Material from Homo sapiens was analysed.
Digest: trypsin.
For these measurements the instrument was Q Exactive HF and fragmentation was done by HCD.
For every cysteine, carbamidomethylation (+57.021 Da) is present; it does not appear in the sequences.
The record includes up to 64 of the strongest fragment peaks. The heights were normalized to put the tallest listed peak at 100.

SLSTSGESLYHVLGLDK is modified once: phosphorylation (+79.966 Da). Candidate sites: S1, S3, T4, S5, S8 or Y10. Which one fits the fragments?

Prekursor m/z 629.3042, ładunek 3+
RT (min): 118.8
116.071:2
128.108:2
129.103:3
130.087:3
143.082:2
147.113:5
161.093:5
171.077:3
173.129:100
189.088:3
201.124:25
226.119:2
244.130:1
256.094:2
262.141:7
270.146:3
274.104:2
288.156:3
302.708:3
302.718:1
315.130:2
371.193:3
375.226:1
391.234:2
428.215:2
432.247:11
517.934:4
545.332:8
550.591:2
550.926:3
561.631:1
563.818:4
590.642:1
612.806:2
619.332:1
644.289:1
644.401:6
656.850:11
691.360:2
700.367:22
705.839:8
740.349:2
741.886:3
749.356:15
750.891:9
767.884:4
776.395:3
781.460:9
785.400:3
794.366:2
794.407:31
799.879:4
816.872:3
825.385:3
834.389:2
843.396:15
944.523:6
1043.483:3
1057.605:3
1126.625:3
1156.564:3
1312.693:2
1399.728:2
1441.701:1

It is on S8, making the peptide SLSTSGES[+79.9663]LYHVLGLDK. A fit to y8 at 944.523 and y9 at 1057.605 is obtained with S8 and not with Y10. S8, not S5, is consistent with y10 2+ at 612.806 and y12 2+ at 705.839. Supporting ion data: y10 2+ at 612.806, y12 2+ at 705.839 and y13 2+ at 749.356. Fit: S8, not T4.

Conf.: very high
Annotated peaks: 147.113 y1; 262.141 y2; 375.226 y3; 432.247 y4; 545.332 y5; 644.401 y6; 781.460 y7; 391.234 y7 2+; 944.523 y8; 1057.605 y9; 612.806 y10 2+; 705.839 y12 2+; 749.356 y13 2+; 799.879 y14 2+; 843.396 y15 2+; 201.124 b2; 288.156 b3; 129.103 y1-H2O; 130.087 y1-NH3; 244.130 y2-H2O; 1126.625 y10-H3PO4; 563.818 y10-H3PO4 2+; 1312.693 y12-H3PO4; 656.850 y12-H3PO4 2+; 1399.728 y13-H3PO4; 700.367 y13-H3PO4 2+; 740.349 y13-H2O 2+; 750.891 y14-H3PO4 2+; 794.407 y15-H3PO4 2+; 834.389 y15-H2O 2+; 270.146 b3-H2O; 371.193 b4-H2O; 644.289 b7-H2O; 173.129 a2; 161.093 int. ST-CO; 171.077 int. ST-H2O; 189.088 int. ST; 256.094 int. SGE-H2O; 274.104 int. SGE